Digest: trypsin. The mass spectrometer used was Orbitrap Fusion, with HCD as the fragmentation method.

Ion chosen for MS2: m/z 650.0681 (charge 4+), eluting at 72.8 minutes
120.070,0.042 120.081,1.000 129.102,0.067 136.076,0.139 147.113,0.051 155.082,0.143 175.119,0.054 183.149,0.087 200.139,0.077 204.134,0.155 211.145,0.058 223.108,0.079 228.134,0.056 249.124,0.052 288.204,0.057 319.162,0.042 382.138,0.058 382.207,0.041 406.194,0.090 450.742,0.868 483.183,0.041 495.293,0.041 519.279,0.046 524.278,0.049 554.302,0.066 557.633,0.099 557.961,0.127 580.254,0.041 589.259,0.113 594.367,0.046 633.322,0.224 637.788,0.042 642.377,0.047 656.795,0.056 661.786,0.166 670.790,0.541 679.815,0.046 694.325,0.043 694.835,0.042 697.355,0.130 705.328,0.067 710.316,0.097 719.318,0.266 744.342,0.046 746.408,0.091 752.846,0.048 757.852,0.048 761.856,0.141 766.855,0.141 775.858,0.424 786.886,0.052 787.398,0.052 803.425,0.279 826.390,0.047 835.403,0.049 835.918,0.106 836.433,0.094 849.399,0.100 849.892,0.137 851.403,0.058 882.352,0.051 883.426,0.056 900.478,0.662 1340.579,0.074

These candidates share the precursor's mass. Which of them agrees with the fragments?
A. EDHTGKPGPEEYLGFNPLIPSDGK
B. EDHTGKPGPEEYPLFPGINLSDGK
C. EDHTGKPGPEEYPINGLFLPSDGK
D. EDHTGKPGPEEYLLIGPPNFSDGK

B. For the b and y ions, the match counts are 9 for A, 19 for B, 13 for C and 9 for D.

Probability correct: 99%
Fragment assignments:
120.081	Imm-F
129.102	y1-H2O
136.076	Imm-Y
147.113	y1
155.082	internal-PG
183.149	internal-PL-CO
200.139	internal-IN-CO
204.134	y2
211.145	internal-PL
228.134	internal-IN
319.162	y3
382.138	b3
382.207	internal-PGIN
406.194	y4
450.742	y9++
483.183	b4
495.293	internal-PGINL
519.279	y5
524.278	y10++
580.254	b11-H2O++
589.259	b11++
633.322	y6
661.786	b12-H2O++
670.790	b12++
710.316	b13-H2O++
719.318	b13++
746.408	y7
766.855	b14-H2O++
775.858	b14++
803.425	y8
849.399	b15++
900.478	y9
1340.579	b12